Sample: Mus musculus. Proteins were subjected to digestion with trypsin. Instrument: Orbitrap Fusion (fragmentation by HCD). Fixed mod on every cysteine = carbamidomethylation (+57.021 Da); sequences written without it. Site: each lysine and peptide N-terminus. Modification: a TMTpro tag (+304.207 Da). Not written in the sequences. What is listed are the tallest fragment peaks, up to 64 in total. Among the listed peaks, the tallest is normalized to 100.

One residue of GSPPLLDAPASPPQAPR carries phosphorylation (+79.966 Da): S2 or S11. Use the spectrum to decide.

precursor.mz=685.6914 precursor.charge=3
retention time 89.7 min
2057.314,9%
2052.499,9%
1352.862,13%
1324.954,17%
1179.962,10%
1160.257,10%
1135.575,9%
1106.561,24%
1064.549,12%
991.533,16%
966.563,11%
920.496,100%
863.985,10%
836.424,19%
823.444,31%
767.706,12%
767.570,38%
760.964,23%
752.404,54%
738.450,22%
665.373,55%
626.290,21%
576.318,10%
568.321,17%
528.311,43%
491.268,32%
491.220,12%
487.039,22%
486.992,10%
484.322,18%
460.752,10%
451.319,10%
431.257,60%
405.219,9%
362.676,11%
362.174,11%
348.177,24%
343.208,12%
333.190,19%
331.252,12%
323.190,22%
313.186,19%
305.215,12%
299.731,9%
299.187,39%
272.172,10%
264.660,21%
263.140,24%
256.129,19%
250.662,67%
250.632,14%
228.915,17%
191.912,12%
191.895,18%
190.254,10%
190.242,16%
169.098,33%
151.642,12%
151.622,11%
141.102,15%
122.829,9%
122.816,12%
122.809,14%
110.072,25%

The site is S2, and the peptide is written GS(ph)PPLLDAPASPPQAPR. The modification must be on S2, not on S11, to fit y7 at 752.404, y8 at 823.444 and y9 at 920.496.

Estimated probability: 0.99
Marked peaks: 272.172 is y2 | 343.208 is y3 | 568.321 is y5 | 665.373 is y6 | 333.190 is y6 2+ | 752.404 is y7 | 823.444 is y8 | 920.496 is y9 | 460.752 is y9 2+ | 991.533 is y10 | 1106.561 is y11 | 626.290 is b3 | 836.424 is b5 | 1135.575 is b8 | 431.257 is b2-H3PO4 | 528.311 is b3-H3PO4 | 738.450 is b5-H3PO4 | 966.563 is b7-H3PO4 | 141.102 is int AP-CO | 169.098 is int AP | 256.129 is int PAS | 305.215 is intact tag